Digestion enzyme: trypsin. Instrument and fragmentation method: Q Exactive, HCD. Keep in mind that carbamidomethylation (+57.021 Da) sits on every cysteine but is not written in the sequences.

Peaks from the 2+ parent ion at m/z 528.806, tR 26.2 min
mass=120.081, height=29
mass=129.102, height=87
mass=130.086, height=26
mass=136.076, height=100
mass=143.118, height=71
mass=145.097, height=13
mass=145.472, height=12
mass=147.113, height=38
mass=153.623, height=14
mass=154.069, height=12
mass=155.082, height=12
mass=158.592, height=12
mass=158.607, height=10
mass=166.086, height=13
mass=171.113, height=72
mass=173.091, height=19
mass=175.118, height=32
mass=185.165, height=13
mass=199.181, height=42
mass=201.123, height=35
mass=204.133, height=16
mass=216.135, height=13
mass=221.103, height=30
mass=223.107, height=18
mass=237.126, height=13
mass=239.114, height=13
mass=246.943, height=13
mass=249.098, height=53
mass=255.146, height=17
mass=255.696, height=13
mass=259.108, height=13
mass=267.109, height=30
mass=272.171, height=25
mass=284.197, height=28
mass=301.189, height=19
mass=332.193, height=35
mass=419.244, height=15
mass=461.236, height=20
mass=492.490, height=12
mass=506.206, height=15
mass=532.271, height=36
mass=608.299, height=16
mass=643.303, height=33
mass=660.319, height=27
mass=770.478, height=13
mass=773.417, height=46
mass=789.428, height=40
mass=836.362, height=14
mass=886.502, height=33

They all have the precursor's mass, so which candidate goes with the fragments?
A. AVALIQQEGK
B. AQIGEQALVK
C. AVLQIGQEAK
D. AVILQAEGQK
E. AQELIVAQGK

Which one? D, AVILQAEGQK. The matched b and y ions number 5 for A, 1 for B, 6 for C, 8 for D and 3 for E.

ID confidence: 0.99
Peaks accounted for: y1-H2O 129.10, y1-NH3 130.09, a2 143.12, y1 147.11, b2 171.11, b3 284.20, y3 332.19, y4 461.24, y5 532.27, y6-NH3 643.30, y7 773.42, y8 886.50